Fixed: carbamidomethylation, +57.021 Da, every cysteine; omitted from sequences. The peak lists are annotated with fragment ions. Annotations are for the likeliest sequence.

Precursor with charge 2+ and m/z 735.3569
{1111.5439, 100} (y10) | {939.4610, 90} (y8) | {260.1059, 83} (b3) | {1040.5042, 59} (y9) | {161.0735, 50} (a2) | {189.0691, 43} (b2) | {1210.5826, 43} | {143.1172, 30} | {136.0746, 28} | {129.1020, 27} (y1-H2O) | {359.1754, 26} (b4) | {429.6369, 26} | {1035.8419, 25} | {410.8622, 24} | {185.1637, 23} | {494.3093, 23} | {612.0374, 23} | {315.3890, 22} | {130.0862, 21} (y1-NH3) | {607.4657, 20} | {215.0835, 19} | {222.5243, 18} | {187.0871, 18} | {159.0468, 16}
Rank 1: GMAVATGSWDSFLK
Certainty: 0.90
Modified residues: none
Elemental formula: C66H100N16O20S
Mass error: -1.9 ppm
Bond coverage: 5 of 13
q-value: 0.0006
Observed mass: 1468.699 Da

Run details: Derived from Homo sapiens. Sample conditions: material: retinal pigment epithelium, organelle-enriched fraction; clinical group: early AMD (Minnesota Grading System stage 2). Digest: trypsin. Spectrometer: Orbitrap Fusion Lumos.